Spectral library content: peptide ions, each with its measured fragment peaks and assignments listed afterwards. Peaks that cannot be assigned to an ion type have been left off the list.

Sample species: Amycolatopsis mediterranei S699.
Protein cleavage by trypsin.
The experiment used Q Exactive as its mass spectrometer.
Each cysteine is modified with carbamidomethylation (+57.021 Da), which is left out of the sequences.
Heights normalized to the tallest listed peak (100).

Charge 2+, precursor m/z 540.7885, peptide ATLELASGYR
- 84.045	8 Imm-E-18
- 86.097	100 Imm-L/I
- 136.075	14 Imm-Y
- 145.097	18 a2
- 155.081	8 b2-18
- 173.092	26 b2
- 175.119	20 y1
- 187.144	12 internal TL-28
- 197.128	6 internal TL-18
- 215.139	27 internal TL
- 243.134	33 internal LE
- 268.165	36 b3-18
- 286.175	6 b3
- 356.216	5 internal LEL
- 395.203	12 y3
- 397.207	7 b4-18
- 415.218	11 b4
- 482.234	37 y4
- 553.270	77 y5
- 666.356	96 y6
- 777.390	9 y7-18
- 795.398	78 y7
- 908.482	38 y8
Estimated probability: 99%

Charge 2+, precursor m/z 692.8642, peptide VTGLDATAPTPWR
- 173.128	56 a2
- 175.119	20 y1
- 201.123	88 b2
- 240.134	45 b3-18
- 258.146	19 b3
- 286.141	15 internal GLD
- 656.351	100 y5
- 727.384	55 y6
- 828.439	69 y7
- 899.471	63 y8
- 1014.508	93 y9
- 1184.594	51 y11
Estimated probability: 99%